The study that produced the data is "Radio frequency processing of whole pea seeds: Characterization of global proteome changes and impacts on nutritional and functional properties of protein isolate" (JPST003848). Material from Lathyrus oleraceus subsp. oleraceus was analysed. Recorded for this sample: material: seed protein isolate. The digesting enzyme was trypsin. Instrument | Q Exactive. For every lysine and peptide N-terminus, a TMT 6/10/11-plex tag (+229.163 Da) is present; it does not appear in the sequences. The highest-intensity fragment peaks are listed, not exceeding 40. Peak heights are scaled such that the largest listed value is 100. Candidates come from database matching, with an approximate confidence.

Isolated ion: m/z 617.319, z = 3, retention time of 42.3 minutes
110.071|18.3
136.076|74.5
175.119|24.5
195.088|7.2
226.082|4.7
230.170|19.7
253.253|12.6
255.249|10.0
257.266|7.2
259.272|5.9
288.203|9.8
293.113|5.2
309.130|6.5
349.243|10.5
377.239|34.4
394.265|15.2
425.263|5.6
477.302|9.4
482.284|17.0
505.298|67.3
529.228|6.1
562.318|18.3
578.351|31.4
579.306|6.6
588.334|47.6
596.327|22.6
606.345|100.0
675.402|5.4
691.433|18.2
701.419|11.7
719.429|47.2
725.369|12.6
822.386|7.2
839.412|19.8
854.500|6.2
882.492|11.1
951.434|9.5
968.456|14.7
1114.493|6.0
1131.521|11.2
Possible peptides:
#1 FQTLYENENGHIR (high)
PTMs: only the fixed ones | Explained intensity: 89% | Cleavages seen: 12 of 12 | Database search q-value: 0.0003 | Order not fixed by the main ion series: none
Annotated peaks:
mz,ion
110.071,H immonium
136.076,Y immonium
175.119,y(1)
195.088,internal-GH
230.170,cleaved tag
288.203,y(2)
293.113,internal-YE
309.130,internal-NGH
349.243,a(1)
377.239,b(1)
425.263,y(3)
477.302,a(2)
482.284,y(4)
505.298,b(2)
578.351,a(3)
579.306,y(5)-NH3
588.334,b(3)-H2O
596.327,y(5)
606.345,b(3)
691.433,a(4)
701.419,b(4)-H2O
719.429,b(4)
725.369,y(6)
822.386,y(7)-NH3
839.412,y(7)
854.500,a(5)
882.492,b(5)
951.434,y(8)-NH3
968.456,y(8)
1114.493,y(9)-NH3
1131.521,y(9)